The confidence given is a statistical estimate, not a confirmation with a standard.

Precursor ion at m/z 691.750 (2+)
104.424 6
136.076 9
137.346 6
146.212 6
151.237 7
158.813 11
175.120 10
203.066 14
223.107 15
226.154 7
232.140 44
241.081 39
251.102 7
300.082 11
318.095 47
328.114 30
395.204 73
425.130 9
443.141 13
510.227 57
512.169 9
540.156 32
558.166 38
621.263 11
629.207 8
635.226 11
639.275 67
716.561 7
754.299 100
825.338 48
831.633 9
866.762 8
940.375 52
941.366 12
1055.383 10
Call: [Gln->pyro-Glu]-QESDDADEDYGR
Posterior probability: 99%
Modified residues: cyclisation to pyroglutamate on the N-terminus
Formula: C54H75N15O28
Monoisotopic mass: 1381.4906 Da
Backbone bonds with an ion: 10 of 11
Protein's organism: Homo sapiens
Precursor neutral mass: 1381.485 Da
Interpreted peaks: y6 at 754.299 | y3 at 395.204 | y5 at 639.275 | y4 at 510.227 | y8 at 940.375 | y7 at 825.338 | int SDD at 318.095 | y2 at 232.140 | b2 at 241.081 | b5 at 558.166 | b5-H2O at 540.156 | b3 at 328.114 | int SD at 203.066 | b4 at 443.141 | int SDD-H2O at 300.082 | y5-H2O at 621.263 | y9 at 1055.383 | y1 at 175.120 | b4-H2O at 425.130 | Imm-Y at 136.076 | b6 at 629.207

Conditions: The sample was taken from Homo sapiens. Ions fragmented via HCD.